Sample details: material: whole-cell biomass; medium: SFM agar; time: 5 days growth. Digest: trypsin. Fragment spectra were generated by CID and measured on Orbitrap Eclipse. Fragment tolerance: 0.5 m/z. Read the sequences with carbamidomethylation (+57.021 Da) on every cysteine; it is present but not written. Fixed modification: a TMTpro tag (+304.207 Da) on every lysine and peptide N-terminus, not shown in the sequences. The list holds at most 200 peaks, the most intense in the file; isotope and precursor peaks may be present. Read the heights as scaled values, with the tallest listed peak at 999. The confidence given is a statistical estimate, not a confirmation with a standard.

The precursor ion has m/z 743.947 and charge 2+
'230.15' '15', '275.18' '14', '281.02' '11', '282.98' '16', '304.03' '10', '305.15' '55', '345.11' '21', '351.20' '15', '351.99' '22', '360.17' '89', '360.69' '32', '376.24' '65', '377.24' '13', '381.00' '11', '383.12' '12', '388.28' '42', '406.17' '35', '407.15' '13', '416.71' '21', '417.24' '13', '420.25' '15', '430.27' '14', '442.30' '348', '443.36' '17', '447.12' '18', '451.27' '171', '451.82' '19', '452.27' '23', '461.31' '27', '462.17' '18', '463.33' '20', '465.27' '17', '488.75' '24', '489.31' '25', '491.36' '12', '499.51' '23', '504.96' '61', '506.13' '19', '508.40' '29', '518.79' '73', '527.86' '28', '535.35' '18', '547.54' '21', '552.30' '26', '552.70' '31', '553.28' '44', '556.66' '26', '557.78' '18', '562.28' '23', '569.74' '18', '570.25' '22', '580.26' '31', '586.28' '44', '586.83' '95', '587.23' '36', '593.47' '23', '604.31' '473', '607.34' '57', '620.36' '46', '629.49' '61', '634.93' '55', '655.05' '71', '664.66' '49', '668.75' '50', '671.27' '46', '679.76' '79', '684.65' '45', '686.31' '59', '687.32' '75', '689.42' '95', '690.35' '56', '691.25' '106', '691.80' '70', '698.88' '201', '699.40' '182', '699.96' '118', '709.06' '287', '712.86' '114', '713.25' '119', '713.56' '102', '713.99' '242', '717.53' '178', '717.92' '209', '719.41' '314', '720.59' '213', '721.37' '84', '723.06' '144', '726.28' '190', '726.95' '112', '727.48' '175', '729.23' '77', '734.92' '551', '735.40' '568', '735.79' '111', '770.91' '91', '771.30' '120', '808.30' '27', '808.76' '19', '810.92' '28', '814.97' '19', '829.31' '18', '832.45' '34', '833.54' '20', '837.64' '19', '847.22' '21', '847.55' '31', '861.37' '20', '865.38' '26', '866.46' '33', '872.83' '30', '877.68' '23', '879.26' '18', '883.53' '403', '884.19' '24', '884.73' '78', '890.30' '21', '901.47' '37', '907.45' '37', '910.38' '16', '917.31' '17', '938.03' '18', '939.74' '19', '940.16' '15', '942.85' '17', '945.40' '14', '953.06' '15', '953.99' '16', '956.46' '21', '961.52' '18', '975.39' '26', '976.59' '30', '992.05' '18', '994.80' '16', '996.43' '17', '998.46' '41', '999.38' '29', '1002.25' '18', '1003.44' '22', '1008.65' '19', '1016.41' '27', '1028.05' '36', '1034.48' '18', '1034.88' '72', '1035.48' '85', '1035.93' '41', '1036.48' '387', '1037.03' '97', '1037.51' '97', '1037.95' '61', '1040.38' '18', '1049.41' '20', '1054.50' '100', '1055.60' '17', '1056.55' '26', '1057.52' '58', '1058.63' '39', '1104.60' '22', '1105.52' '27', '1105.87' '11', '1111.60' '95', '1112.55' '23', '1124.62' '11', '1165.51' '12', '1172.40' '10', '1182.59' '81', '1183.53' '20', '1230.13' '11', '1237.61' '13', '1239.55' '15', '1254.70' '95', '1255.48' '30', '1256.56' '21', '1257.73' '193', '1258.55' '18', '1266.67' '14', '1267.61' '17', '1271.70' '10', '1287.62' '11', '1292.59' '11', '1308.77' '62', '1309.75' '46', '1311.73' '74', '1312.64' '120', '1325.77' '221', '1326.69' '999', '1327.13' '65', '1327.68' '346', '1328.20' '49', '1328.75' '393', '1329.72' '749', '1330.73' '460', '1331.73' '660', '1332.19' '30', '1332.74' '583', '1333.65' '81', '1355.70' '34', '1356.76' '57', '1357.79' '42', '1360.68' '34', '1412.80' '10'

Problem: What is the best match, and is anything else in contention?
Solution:
1. ALDRFEK (confidence 0.99)

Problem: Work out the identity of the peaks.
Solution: 451.27 = y1, 580.26 = y2, 883.53 = y4, 442.30 = y4++, 998.46 = y5, 1111.60 = y6, 376.24 = b1, 489.31 = b2, 604.31 = b3, 907.45 = b5, 1036.48 = b6, 562.28 = y2-H2O, 866.46 = y4-NH3, 586.28 = b3-H2O, 461.31 = a2, 735.40 = precursor-H2O++, 377.24 = b1 13C, 999.38 = y5 13C, 1112.55 = y6 13C

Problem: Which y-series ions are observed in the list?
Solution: y1, y2, y4, y5 and y6.

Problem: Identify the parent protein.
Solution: Zinc carboxypeptidase (KY5_1872c, A0A291Q522), residues 302 to 308.

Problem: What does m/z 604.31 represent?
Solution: The peak at m/z 604.31 is the ion b3, which here means the first 3 residues (ALD), charge 1+.

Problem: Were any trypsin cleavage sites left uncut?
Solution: The number of missed sites is 1: after R4.